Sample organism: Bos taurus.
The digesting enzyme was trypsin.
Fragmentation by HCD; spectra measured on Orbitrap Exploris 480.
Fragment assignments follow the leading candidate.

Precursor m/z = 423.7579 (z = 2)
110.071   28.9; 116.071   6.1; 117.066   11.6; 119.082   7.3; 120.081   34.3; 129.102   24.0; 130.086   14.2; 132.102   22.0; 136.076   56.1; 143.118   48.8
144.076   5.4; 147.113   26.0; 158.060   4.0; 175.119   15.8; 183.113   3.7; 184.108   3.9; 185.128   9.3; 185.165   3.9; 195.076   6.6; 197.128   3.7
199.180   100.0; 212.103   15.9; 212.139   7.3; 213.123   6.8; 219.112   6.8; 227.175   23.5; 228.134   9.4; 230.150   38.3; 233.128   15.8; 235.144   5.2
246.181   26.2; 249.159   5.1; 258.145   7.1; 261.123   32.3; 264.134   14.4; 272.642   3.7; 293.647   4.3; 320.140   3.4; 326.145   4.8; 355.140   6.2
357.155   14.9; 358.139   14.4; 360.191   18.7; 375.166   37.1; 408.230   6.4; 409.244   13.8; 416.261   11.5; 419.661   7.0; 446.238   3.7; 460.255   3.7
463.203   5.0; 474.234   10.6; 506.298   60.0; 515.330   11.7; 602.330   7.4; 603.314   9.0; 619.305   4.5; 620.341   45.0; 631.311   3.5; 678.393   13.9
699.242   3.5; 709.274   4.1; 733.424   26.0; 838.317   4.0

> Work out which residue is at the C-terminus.
That is lysine (K).

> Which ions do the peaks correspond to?
y(1) +K: 147.113
y(2) +V: 246.181
y(3) +Y: 409.244
y(4) +P: 506.298
y(5) +N: 620.341
y(6) +L: 733.424
b(2) +LL: 227.175
y(1)-H2O: 129.102
y(1)-NH3: 130.086
y(5)-NH3: 603.314
a(2): 199.180
internal PYV: 360.191
internal NPY: 375.166
internal NPYV: 474.234
imm Y: 136.076

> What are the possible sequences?
LLNPYVK (very high)

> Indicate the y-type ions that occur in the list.
y1, y2, y3, y4, y5 and y6.

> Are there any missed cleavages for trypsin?
None present.